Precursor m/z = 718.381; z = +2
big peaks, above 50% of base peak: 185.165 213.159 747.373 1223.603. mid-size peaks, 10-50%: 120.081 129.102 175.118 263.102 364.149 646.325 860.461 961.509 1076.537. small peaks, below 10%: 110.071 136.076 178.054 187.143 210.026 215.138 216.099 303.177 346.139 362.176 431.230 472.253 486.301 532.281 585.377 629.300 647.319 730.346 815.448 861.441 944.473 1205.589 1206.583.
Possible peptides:
1. LVFDTLTNTQQR, 99%
Mods: none; Formula: C62H102N18O21; Matched intensity: 91%; Bonds covered: 10 of 11; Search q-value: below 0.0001; From protein: MarR family transcriptional regulator (RAM_07395, A0A9R0U6U3); Taxon: Amycolatopsis mediterranei; Measured neutral mass: 1434.747 Da; Stretches of unproven order: L1-V2
Peak labels:
- 120.081: immonium F
- 175.118: y1
- 185.165: a2
- 187.143: internal TL-CO
- 213.159: b2
- 215.138: internal TL
- 216.099: internal TN
- 263.102: internal FD
- 303.177: y2
- 346.139: internal FDT-H2O
- 364.149: internal FDT
- 431.230: y3
- 472.253: y8-H2O(2+)
- 532.281: y4
- 629.300: y5-NH3
- 646.325: y5
- 730.346: y6-NH3
- 747.373: y6
- 860.461: y7
- 944.473: y8-NH3
- 961.509: y8
- 1076.537: y9
- 1205.589: y10-H2O
- 1206.583: y10-NH3
- 1223.603: y10

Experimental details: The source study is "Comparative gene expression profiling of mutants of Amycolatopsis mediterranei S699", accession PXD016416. Taxonomy: Amycolatopsis mediterranei S699. Sample conditions: material: cells. Protease: trypsin. Instrument | Q Exactive.